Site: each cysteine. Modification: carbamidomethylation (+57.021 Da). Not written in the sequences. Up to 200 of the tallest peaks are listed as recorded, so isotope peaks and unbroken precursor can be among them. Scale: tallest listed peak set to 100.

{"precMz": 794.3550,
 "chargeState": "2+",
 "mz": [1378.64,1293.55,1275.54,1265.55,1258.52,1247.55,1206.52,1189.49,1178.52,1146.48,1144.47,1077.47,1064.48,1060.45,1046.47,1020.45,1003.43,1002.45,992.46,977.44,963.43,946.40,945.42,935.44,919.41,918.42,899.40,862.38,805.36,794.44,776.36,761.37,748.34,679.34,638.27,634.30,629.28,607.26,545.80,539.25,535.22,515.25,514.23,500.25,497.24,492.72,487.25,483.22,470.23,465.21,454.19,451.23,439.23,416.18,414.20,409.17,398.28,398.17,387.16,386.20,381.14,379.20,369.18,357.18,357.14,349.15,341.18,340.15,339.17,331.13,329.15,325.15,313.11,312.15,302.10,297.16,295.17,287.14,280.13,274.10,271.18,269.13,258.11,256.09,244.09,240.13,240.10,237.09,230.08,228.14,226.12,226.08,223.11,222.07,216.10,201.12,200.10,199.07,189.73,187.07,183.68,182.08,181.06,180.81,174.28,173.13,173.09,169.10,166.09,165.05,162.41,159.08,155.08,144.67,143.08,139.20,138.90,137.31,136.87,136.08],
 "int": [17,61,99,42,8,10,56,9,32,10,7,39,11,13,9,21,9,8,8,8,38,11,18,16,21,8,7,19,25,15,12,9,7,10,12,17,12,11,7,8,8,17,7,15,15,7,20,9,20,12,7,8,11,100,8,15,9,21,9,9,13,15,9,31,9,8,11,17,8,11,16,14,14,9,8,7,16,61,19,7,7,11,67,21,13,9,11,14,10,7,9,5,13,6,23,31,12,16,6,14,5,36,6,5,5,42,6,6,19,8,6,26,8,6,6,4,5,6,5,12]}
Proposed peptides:
1) GGDFTRGNGTGGESIY (prob. 98%)
Modified residues: none | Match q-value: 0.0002 | Neutral mass: 1586.695 Da | Residues whose order the peaks leave open: G1-D3, F4-R6, G7-N8
Identified fragments: 136.08 = immonium Y, 182.08 = y(1), 216.10 = internal GTG, 226.08 = internal GGE-H2O, 230.08 = b(3), 244.09 = internal GGE, 256.09 = internal GES-H2O, 274.10 = internal GES, 295.17 = y(2), 331.13 = internal GGES, 634.30 = b(6), 638.27 = b(14)-H2O²⁺, 805.36 = b(8), 862.38 = b(9), 935.44 = a(10), 945.42 = b(10)-H2O, 946.40 = b(10)-NH3, 963.43 = b(10), 992.46 = a(11), 1002.45 = b(11)-H2O, 1003.43 = b(11)-NH3, 1020.45 = b(11), 1060.45 = b(12)-NH3, 1077.47 = b(12), 1178.52 = a(13), 1189.49 = b(13)-NH3, 1206.52 = b(13), 1265.55 = a(14), 1275.54 = b(14)-H2O, 1293.55 = b(14)

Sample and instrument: The sample under study is from Caenorhabditis elegans. Conditions of this sample: strain: syp-4::ha(ie29); gfp::cosa-1(meIs8); genotype: HA-tagged SYP-4, GFP-tagged COSA-1; material: meiotic nuclei from germline; time: young adult (48 hours after L1); medium: peptone-enriched nematode growth medium with E. coli OP50; treatment: bait: anti-HA antibody (SYP-4::HA); extract: anti-HA immunoprecipitation, in-gel digestion. Peptides were produced with chymotrypsin as the protease.